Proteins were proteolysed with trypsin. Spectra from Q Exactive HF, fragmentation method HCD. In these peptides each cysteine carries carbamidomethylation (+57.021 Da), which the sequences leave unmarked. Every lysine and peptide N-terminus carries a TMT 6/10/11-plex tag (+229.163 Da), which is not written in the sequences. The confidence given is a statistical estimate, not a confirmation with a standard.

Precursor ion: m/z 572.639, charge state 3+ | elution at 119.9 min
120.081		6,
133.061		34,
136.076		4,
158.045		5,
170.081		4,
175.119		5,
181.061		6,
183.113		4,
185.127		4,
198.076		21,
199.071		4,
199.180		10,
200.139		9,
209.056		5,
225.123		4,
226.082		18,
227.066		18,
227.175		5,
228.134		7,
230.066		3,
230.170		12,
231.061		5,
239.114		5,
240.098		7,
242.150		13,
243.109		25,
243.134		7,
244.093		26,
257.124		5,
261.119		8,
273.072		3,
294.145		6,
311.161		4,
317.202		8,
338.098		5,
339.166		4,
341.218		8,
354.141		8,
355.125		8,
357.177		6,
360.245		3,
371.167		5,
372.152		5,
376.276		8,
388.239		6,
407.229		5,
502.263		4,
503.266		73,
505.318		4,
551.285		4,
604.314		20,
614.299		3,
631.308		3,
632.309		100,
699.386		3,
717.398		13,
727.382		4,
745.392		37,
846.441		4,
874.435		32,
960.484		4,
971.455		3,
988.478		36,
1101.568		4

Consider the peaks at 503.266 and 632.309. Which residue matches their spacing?
The spacing comes out at 129.043. That corresponds to glutamate (E), residue mass 129.043.

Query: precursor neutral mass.
Neutral mass: 1714.895 Da; formula: (m/z − 1.00728) × 3.

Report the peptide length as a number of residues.
13 residues in total.

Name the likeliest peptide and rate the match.
  SADELENLILQQN (99%)

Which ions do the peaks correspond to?
* 632.31 = b4
* 503.27 = b3
* 745.39 = b5
* 988.48 = b7
* 133.06 = y1
* 874.44 = b6
* 244.09 = y2-NH3
* 243.11 = y2-H2O
* 604.31 = a4
* 242.15 = int LQ
* 717.40 = a5
* 230.17 = cleaved tag
* 199.18 = int LI-CO
* 200.14 = int NL-CO
* 341.22 = int NLI
* 317.20 = b1
* 261.12 = y2
* 243.13 = int EL
* 228.13 = int NL
* 388.24 = b2
* 357.18 = int LEN
* 227.18 = int LI
* 371.17 = y3-H2O
* 372.15 = y3-NH3
* 257.12 = int QQ
* 339.17 = int LEN-H2O
* 1101.57 = b8
* 225.12 = int EL-H2O
* 846.44 = a6
* 960.48 = a7
* 727.38 = b5-H2O
* 502.26 = y4
* 971.46 = b7-NH3
* 360.25 = a2
* 614.30 = b4-H2O

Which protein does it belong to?
Nucleolar protein 4-like (NOL4L, Q96MY1), residues 424 to 436; it is shared, with other genes numbering 1.

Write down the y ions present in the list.
y1, y2 and y4.